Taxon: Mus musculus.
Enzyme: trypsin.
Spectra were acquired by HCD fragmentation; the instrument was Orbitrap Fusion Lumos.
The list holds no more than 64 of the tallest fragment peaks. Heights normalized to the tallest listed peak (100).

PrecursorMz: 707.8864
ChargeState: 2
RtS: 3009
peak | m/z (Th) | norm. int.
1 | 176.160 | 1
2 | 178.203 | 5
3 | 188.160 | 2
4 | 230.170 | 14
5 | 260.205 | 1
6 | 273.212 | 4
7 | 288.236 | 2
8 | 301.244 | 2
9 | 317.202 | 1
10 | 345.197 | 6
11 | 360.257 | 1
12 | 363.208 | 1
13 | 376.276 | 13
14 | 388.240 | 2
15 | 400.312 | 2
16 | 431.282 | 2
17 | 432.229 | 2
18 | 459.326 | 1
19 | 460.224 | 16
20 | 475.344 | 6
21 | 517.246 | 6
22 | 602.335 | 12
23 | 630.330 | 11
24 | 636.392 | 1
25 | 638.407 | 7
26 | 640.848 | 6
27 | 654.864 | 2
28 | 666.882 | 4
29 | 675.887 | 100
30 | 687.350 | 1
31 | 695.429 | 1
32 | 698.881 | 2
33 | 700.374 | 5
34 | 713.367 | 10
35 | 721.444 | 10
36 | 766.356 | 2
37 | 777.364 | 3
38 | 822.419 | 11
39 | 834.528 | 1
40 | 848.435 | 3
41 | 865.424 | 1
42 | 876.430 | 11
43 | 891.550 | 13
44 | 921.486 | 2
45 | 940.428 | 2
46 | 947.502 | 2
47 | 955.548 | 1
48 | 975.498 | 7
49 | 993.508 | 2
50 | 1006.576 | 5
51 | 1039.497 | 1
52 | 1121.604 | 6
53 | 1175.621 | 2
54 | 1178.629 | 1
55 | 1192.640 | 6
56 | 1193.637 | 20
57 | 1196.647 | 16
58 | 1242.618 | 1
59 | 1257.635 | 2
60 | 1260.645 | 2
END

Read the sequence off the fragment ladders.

A neutral mass of 1413.758 Da follows from the precursor at m/z 707.8864 with charge 2+.

Take water plus a proton (19.018) as the start and read the y series from the C-terminus:
y1 376.276: +357.258 = K(+229.16)
y2 475.344: +99.068 = V
y3 638.407: +163.063 = Y
y? 955.548: +317.141 = an unread stretch
Delta (MH+ - last y): 459.22 = a gap consistent with D + D, after taking off the terminal +229.16

b ions read from the N-terminal end; the starting point is a proton (1.007):
b1 345.197: +344.190 = D with the terminal +229.16
b2 460.224: +115.027 = D
b3 517.246: +57.022 = G
b4 630.330: +113.084 = L/I
b5 777.364: +147.034 = M(+15.99)
b6 940.428: +163.064 = Y
b7 1039.497: +99.069 = V
MH+ less water exceeds the last b ion by 357.26, corresponding to K(+229.16)

Sequence matched: (tmt)-DDGLM(ox)YVK(tmt) (theoretical mass 1413.758 Da). Telling L from I takes more than these masses.

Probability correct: 99%
Identified fragments: 675.887 = precursor-64^2+, 460.224 = b2, 230.170 = whole tag, 891.550 = y6-64, 376.276 = y1, 602.335 = a4, 630.330 = b4, 876.430 = b6-64, 713.367 = b5-64, 721.444 = y4-64, 638.407 = y3, 975.498 = b7-64, 345.197 = b1, 517.246 = b3, 475.344 = y2, 1006.576 = y7-64, 777.364 = b5, 432.229 = a2, 698.881 = precursor-18^2+, 940.428 = b6, 834.528 = y5-64, 317.202 = a1, 1039.497 = b7, 955.548 = y6